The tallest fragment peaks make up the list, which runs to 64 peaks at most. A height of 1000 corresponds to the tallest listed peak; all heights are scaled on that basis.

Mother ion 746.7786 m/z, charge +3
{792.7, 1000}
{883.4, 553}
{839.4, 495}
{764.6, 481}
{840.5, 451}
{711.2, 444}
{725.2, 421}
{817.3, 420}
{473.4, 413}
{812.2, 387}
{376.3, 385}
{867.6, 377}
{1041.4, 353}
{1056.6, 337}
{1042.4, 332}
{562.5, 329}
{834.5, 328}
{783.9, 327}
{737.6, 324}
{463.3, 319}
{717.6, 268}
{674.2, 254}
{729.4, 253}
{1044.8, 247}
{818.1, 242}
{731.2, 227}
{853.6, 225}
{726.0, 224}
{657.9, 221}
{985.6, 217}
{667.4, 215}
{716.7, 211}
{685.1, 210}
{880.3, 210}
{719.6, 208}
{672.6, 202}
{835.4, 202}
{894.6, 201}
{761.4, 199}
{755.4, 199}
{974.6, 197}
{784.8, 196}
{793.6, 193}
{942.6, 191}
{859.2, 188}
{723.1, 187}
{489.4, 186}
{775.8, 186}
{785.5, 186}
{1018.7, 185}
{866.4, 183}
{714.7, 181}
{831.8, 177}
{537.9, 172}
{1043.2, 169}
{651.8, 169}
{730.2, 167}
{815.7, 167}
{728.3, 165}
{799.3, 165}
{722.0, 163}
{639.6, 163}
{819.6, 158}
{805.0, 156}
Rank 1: (tmt)-TVEDVYVEMLK(tmt)PK(tmt) (prob. 90%)
Modifications: a TMT 6/10/11-plex tag on the N-terminus, a TMT 6/10/11-plex tag on K11 and a TMT 6/10/11-plex tag on K13
Share of listed intensity explained: 11%
Bonds covered: 3 of 12
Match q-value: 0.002
Organism: Mus musculus
Residues the ladder does not order: T1-D4, V5-K11
What each peak is: 883.4 (b11^2) | 473.4 (y2) | 376.3 (y1) | 674.2 (b4) | 755.4 (b5-18)

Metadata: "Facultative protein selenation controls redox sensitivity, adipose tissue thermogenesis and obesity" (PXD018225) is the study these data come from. Origin (species): Mus musculus. The digestion used trypsin. MS/MS on LTQ Orbitrap Velos, fragmentation by CID. The fragment scans are low resolution (about ±0.5 m/z).